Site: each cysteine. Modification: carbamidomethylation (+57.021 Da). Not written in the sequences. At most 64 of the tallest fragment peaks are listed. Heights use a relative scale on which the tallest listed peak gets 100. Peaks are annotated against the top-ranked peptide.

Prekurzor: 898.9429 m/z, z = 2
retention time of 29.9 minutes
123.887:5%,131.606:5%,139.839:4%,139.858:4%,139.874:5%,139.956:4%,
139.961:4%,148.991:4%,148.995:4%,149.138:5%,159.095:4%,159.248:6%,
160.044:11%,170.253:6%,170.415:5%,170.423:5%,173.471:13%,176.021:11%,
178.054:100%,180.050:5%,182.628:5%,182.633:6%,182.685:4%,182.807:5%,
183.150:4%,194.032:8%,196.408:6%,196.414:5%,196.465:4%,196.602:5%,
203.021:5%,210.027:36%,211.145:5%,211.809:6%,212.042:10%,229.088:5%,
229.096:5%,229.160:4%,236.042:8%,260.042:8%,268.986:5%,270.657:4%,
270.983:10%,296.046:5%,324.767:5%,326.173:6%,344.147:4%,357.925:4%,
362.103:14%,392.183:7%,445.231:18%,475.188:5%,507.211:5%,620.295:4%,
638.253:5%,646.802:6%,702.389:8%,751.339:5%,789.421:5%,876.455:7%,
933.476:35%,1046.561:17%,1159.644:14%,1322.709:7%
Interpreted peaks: y6 702.389, y7 +S 789.421, y8 +S 876.455, y9 +G 933.476, y10 +I 1046.561, y11 +L 1159.644, y12 +Y 1322.709, b3 +MDD 362.103, b4 +L 475.188, b5 +Y 638.253, b6 +L 751.339, PEV internal 326.173, DDL internal 344.147, DLY internal 392.183, DDLY internal 507.211
Best match: MDDLYLIGSSPEVMVK
Confidence: 99%
Runners-up: nothing close
Modified residues: none; Theoretical neutral mass: 1795.8736 Da; Bond coverage: 8 of 15; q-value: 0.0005; Observed mass: 1795.871 Da; Order not shown by the fragments: M1-D3, P11-K16

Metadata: Species: Candidatus Kuenenia stuttgartensis. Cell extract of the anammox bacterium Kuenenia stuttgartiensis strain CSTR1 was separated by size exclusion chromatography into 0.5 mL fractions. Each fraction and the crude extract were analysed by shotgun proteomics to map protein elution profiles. Sample details: run type: fraction series; strain: CSTR1; material: cell extract; extract: size exclusion fraction F17 (0.5 mL); fraction: F17. enzyme=trypsin. MS instrument: Orbitrap Fusion | fragmentation: HCD.